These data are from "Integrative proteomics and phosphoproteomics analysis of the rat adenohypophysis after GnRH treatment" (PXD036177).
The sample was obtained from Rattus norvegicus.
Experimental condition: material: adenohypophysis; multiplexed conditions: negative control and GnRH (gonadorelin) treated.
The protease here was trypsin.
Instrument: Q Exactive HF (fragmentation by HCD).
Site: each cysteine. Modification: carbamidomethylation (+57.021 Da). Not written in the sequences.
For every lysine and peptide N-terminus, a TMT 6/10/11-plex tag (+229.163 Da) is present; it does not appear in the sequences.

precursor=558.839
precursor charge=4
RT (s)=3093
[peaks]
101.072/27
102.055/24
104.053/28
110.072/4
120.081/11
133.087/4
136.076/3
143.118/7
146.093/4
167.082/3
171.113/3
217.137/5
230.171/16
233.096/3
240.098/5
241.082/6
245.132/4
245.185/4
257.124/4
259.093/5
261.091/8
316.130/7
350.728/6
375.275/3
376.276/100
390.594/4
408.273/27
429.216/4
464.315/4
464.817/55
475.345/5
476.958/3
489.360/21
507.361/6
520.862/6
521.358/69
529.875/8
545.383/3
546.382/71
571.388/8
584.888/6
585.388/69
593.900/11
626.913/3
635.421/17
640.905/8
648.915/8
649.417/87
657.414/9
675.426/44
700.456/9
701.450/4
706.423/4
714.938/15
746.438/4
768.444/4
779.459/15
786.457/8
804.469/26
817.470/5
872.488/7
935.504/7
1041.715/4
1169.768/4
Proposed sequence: IKDLLQQMEEGLK, 99%
Chemical formula: C91[13C]12H177N20[15N]3O28S
Neutral mass: 2231.327 Da
Stretches of unproven order: I1-D3
Peaks accounted for: imm(Q) = 101.072; imm(E) = 102.055; imm(M) = 104.053; int GL-CO = 143.118; int GL = 171.113; tag ion = 230.171; int ME-CO = 233.096; int EE-H2O = 241.082; y(2)++ = 245.185; int QQ = 257.124; int EE = 259.093; int ME = 261.091; y(1) = 376.276; b(3)++ = 408.273; b(4)++ = 464.817; y(2) = 489.360; b(5)++ = 521.358; y(3) = 546.382; b(6)++ = 585.388; b(7)-NH3++ = 640.905; b(7)++ = 649.417; y(4)-H2O = 657.414; y(4) = 675.426; b(8)-NH3++ = 706.423; b(8)++ = 714.938; b(9)++ = 779.459; y(5)-H2O = 786.457; y(5) = 804.469; b(11)++ = 872.488; y(6) = 935.504; b(5) = 1041.715; b(6) = 1169.768